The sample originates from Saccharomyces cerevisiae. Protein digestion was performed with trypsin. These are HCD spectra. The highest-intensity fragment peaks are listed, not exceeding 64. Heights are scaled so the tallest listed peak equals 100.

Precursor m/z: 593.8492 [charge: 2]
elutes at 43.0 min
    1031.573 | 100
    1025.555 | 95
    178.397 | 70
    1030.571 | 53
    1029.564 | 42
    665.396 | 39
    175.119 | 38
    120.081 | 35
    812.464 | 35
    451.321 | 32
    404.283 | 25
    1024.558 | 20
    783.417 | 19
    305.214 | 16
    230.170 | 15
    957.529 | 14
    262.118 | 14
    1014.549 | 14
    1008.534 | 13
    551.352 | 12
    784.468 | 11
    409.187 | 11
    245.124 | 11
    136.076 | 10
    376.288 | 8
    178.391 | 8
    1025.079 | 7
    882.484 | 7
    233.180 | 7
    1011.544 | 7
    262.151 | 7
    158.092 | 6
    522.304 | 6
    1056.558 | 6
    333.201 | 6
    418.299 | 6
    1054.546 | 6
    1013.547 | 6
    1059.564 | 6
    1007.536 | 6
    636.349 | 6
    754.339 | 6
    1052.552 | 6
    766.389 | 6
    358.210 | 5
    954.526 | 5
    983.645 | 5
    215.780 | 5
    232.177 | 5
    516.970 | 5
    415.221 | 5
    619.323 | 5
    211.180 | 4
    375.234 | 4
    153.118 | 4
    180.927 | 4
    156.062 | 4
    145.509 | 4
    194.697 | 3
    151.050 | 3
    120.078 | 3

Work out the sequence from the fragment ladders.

Taking the precursor at m/z 593.8492 with its charge of 2+, we get a neutral mass of 1185.684 Da.

y series, read from the C-terminus, beginning at water plus a proton (19.018):
y1 175.119: +156.101 = R
y2 262.151: +87.032 = S
y3 375.234: +113.083 = L/I
y4 522.304: +147.070 = F
y5 636.349: +114.045 = N
y6 783.417: +147.068 = F
Remainder from the last y ion to MH+: 403.27 = V with the terminal +304.21

Reading from the N-terminal end, the b series starts at a proton (1.007):
b1 404.283: +403.276 = V with the terminal +304.21
b2 551.352: +147.069 = F
b3 665.396: +114.044 = N
b4 812.464: +147.068 = F
Difference between MH+ less water and the last b ion: 356.22 = a gap of unknown composition

The peptide comes out as [TMTpro]-VFNFISR, calculated mass 1185.683 Da. The masses do not tell L from I, so that choice is not read from the ladders.

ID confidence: 99%
Ions assigned: 120.081 = imm F, 158.092 = y1-17, 175.119 = y1, 245.124 = y2-17, 262.151 = y2, 305.214 = tag ion, 358.210 = y3-17, 375.234 = y3, 376.288 = a1, 404.283 = b1, 409.187 = internal FNF, 522.304 = y4, 551.352 = b2, 619.323 = y5-17, 636.349 = y5, 665.396 = b3, 766.389 = y6-17, 783.417 = y6, 784.468 = a4, 812.464 = b4